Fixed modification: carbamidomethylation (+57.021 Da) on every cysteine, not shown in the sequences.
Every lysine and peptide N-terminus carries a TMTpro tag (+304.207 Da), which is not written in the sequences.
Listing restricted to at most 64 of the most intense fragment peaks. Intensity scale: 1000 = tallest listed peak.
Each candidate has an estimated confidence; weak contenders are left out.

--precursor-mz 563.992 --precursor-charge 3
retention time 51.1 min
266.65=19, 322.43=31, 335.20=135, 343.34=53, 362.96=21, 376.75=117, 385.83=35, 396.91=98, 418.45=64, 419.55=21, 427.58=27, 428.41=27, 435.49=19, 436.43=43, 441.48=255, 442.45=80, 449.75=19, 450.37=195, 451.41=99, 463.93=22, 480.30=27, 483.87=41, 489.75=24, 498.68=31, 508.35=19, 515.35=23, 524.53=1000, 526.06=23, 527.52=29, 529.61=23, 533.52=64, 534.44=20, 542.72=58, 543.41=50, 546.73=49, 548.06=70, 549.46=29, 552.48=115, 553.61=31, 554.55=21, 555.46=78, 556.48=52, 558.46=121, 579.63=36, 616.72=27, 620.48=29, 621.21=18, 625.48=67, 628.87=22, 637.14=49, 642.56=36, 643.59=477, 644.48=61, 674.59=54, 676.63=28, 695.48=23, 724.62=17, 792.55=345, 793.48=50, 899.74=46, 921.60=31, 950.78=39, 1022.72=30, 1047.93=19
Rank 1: LPQPPEVGPQPAR
Est. probability: 0.99
Also possible: none found
Elemental formula: C70[13C]7H125N19[15N]2O21; Calculated mass: 1688.9534 Da; Share of listed intensity explained: 39%; Source protein: RNA-binding protein 33 (RBM33, Q96EV2); Protein positions: 1010-1022
Fragment annotation: 343.34: y(3) | 362.96: y(7) 2+ | 418.45: b(1) | 419.55: b(1) iso1 | 427.58: y(8) 2+ | 524.53: y(10) 2+ | 558.46: precursor-H2O 3+ | 637.14: y(12) 2+ | 643.59: b(3) | 644.48: b(3) iso1 | 724.62: y(7)

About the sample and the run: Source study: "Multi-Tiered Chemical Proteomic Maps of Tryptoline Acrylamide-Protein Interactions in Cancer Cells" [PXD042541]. Species sampled: Homo sapiens. Sample conditions: strain: Ramos; material: cells. The digest was prepared with trypsin. The data were collected using CID fragmentation. Fragment masses are of low resolution, good to about 0.5 m/z.